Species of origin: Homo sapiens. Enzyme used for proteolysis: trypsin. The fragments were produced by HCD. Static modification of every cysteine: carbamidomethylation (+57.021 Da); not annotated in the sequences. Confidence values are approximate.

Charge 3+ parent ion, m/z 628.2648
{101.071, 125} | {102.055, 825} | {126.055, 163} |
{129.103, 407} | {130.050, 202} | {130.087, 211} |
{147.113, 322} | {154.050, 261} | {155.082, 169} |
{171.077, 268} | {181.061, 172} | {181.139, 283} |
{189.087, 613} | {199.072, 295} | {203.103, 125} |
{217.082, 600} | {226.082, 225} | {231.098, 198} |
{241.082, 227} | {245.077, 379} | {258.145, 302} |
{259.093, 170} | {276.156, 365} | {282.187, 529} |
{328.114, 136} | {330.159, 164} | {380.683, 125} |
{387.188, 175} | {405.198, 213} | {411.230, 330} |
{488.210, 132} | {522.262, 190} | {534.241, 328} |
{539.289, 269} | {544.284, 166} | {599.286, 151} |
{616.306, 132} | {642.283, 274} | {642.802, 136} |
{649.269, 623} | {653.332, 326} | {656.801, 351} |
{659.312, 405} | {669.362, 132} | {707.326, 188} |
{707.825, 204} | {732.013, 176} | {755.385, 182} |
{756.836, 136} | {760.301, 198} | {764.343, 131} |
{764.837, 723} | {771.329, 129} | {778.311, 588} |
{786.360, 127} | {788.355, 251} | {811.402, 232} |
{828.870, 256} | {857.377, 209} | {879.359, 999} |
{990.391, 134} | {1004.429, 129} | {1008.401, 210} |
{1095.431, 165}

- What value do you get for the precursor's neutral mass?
  1881.773 Da; that is (m/z − 1.00728) times 3.

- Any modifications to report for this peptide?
  Yes. Mods: carbamylation on the N-terminus.

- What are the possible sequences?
  (carb)-KRSEDESETEDEEEK
ID confidence: almost certain

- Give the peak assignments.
  imm E 102.055
y1-H2O+ 129.103
y1-NH3+ 130.087
y1+ 147.113
y3++ 203.103
y2-H2O+ 258.145
y2+ 276.156
b5++ 330.159
y3-H2O+ 387.188
y3+ 405.198
int(RSED) 488.210
y4+ 534.241
b4+ 544.284
b5-NH3+ 642.283
y5+ 649.269
b5+ 659.312
y6-H2O+ 760.301
b6-NH3+ 771.329
y6+ 778.311
b6+ 788.355
b7-H2O+ 857.377
y7+ 879.359
y8-H2O+ 990.391
b8+ 1004.429
y8+ 1008.401
y9+ 1095.431

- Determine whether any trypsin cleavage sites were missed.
  2: after K1 and R2.

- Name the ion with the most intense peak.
  m/z 879.359 = y7+; the last 7 residues (TEDEEEK), charge 1+.